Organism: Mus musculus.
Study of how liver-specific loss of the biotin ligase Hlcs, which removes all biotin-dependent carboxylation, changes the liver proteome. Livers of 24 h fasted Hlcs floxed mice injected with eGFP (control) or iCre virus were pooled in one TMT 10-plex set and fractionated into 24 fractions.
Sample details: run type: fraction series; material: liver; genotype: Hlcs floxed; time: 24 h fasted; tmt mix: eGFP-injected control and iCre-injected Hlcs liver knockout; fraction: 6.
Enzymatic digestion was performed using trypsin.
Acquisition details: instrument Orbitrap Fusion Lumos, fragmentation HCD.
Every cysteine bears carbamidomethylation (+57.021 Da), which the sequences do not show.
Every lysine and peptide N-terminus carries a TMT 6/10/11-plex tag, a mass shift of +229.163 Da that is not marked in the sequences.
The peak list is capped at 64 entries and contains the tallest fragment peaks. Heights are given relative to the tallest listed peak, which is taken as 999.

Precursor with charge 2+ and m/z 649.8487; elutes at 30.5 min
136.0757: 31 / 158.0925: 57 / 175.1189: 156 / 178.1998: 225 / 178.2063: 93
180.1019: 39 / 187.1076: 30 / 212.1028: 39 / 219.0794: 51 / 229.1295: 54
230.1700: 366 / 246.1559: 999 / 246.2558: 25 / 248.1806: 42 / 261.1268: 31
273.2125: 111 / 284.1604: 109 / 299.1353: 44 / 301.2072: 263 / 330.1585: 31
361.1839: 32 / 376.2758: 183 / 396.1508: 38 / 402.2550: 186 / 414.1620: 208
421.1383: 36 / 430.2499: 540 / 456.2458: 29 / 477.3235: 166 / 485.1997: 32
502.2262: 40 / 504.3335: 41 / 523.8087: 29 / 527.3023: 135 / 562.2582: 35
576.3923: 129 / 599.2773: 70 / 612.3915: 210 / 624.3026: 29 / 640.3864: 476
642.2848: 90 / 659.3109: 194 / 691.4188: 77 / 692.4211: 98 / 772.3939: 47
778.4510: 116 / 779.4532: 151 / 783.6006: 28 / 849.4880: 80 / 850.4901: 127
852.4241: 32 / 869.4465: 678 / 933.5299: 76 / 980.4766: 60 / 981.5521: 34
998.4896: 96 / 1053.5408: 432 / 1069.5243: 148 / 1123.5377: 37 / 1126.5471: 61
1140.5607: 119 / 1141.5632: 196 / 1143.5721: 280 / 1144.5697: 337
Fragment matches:
ion	m/z
y1 +R	175.12
y2 +A	246.16
y3 +D	361.18
y6 +GGS	562.26
y7 +P	659.31
y7(2+)	330.16
y8 +L	772.39
y9 +P	869.45
y10 +E	998.49
b1 +A	301.21
b2 +E	430.25
b3 +P	527.30
b4 +L	640.39
b9	1053.54
y1-NH3	158.09
y2-NH3	229.13
y7-NH3	642.28
y9-NH3	852.42
y10-H2O	980.48
a1	273.21
a2	402.26
a4	612.39
int(PGG)	212.10
int(PGGS)	299.14
int(PGGSD)	414.16
int(PGGSDA)	485.20
intact tag	230.17
Matches: {"AEPLPGGSDAR": "secure"}
Modifications: only the fixed ones | Mass error: -0.1 ppm | Explained intensity: 62% | Bonds covered: 8 of 10 | Protein match: RIKEN cDNA 1110065P20 gene (1110065P20Rik, V9GXF1) | Residues: 20-30 | Species: Mus musculus